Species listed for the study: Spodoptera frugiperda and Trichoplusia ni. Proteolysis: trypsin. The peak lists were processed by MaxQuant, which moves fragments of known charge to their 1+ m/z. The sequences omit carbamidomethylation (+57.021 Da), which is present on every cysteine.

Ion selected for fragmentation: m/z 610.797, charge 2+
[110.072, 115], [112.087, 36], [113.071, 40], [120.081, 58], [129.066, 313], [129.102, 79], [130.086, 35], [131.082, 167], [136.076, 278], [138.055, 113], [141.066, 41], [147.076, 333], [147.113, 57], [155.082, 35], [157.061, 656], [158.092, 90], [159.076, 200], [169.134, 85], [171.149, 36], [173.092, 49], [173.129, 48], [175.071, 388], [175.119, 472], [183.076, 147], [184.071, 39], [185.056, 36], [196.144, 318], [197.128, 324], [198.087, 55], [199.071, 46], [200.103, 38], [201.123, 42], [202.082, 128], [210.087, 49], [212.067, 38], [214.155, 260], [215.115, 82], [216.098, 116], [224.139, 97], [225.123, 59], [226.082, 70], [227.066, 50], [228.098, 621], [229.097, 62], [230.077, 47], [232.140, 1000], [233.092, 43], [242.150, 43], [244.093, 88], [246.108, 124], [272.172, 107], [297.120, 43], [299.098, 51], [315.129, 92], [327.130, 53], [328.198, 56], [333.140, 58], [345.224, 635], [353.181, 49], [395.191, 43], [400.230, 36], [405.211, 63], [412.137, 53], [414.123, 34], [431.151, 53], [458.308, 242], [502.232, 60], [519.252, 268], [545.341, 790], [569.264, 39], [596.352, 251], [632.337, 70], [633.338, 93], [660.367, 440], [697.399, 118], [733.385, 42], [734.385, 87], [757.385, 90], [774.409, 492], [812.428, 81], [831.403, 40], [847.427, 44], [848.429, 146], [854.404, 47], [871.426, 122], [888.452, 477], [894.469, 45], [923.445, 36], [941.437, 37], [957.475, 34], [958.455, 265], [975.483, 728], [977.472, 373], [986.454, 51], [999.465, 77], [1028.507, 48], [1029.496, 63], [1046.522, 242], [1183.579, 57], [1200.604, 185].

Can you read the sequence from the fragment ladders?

The precursor's neutral mass is 1219.579 Da, given m/z 610.797 and charge 2+.

y ladder, starting at 19.018 for water plus a proton, read from the C-terminus:
y1 175.119: +156.101 = R
y2 232.140: +57.021 = G
y3 345.224: +113.084 = L/I
y4 458.308: +113.084 = L/I
y5 545.341: +87.033 = S
y6 660.367: +115.026 = D
y7 774.409: +114.042 = N
y8 888.452: +114.043 = N
y9 975.483: +87.031 = S
y10 1046.522: +71.039 = A
From: last y ion; to: whole peptide (MH+); difference: 174.06 = tentatively S + S

b series, N-terminal end first, starting from the mass of a proton (1.007):
b2 175.071: +174.064 = tentatively S + S
b3 246.108: +71.037 = A
b4 333.140: +87.032 = S

The steps fix [gap 174.064]ASNNDSLLGR, where a mass stands for residues that they leave open. Leu and Ile weigh the same, so both are written L.

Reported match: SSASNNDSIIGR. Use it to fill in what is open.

Gap 174.064 -> SS (174.064)
Its calculated mass is 1219.579 Da, and the precursor gives 1219.579.

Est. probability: 0.99
Fragment assignments:
y1 175.119
y2 232.140
y3 345.224
y4 458.308
y5 545.341
y6 660.367
y7 774.409
y8 888.452
y9 975.483
y10 1046.522
b2 175.071
b3 246.108
b4 333.140
y1-NH3 158.092
y2-NH3 215.115
y3-NH3 328.198
y7-NH3 757.385
y8-NH3 871.426
y9-H2O 957.475
y9-NH3 958.455
y10-H2O 1028.507
y10-NH3 1029.496
b2-H2O 157.061
b3-H2O 228.098
b4-H2O 315.129
a2 147.076
int SA-CO 131.082
int SA-H2O 141.066
int SA 159.076
int SI-CO 173.129
int SN-H2O 184.071
int SI 201.123
int SN 202.082
int ND 230.077
int SNND 431.151
Imm-R-NH3 112.087